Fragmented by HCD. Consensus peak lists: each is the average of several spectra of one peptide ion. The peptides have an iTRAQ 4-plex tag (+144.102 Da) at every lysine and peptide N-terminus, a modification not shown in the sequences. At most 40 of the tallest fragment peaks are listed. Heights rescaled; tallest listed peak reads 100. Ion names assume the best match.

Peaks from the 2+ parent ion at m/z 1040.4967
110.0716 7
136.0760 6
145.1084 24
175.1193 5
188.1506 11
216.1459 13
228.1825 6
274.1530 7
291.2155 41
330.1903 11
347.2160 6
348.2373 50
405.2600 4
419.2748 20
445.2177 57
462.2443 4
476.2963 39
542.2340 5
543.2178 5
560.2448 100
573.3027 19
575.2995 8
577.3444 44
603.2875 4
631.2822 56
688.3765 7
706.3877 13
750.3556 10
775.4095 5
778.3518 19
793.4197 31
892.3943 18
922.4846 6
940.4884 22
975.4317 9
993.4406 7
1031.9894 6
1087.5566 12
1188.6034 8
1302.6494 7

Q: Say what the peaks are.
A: 145.11 -> tag ion; 188.15 -> a(1); 216.15 -> b(1); 291.22 -> y(1); 330.19 -> b(2); 348.24 -> y(2); 419.27 -> y(3); 445.22 -> b(3); 476.30 -> y(4); 542.23 -> b(4)-18; 543.22 -> b(4)-17; 560.24 -> b(4); 577.34 -> y(5); 603.29 -> a(5); 631.28 -> b(5); 688.38 -> y(6)-18; 706.39 -> y(6); 750.36 -> a(6); 775.41 -> y(7)-18; 778.35 -> b(6); 793.42 -> y(7); 892.39 -> b(7); 922.48 -> y(8)-18; 940.49 -> y(8); 975.43 -> b(8)-18; 993.44 -> b(8); 1031.99 -> p-17^2+; 1087.56 -> y(9); 1188.60 -> y(10); 1302.65 -> y(11)

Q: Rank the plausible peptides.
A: ANDDAFNTFFSETGAGK (prob. 0.99)